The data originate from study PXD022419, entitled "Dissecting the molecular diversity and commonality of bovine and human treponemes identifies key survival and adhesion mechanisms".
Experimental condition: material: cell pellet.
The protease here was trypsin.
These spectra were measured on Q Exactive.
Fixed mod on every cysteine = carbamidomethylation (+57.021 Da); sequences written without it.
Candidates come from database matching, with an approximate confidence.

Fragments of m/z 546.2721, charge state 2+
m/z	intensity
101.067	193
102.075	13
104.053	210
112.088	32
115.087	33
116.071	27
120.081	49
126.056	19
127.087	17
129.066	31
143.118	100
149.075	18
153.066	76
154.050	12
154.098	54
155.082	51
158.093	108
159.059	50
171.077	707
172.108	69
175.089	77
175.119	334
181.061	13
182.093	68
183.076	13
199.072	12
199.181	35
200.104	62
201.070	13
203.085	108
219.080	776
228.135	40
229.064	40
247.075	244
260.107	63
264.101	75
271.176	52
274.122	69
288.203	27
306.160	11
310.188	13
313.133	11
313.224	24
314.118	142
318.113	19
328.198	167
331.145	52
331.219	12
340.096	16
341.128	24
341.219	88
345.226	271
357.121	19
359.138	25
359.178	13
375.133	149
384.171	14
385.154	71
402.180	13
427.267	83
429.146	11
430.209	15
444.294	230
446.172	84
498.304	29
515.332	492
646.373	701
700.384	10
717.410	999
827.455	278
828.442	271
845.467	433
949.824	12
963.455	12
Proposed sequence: DMQAMAVGLR (0.99)
Chemical formula: C44H78N14O14S2
Error: +3.0 ppm
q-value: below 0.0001
Source protein: Tyrosine phenol-lyase (tpl, A0A0B7GY79)
Observed mass: 1090.530 Da
Assignments: y1 (175.119), y2 (288.203), y3 (345.226), y4 (444.294), y5 (515.332), y6 (646.373), y7 (717.410), y8 (845.467), b2 (247.075), b3 (375.133), b4 (446.172), y1-NH3 (158.093), y2-NH3 (271.176), y3-NH3 (328.198), y4-NH3 (427.267), y5-NH3 (498.304), y7-NH3 (700.384), y8-NH3 (828.442), b2-H2O (229.064), b3-H2O (357.121), b4-NH3 (429.146), a2 (219.080), int. QA-CO (172.108), int. AM-CO (175.089), int. QA (200.104), int. AM (203.085), int. AVG (228.135), int. MQ (260.107), int. AMA (274.122), int. MQA (331.145), int. AVGL (341.219), int. MAVG (359.178), int. QAMA (402.180), imm. M (104.053), imm. R-NH3 (112.088)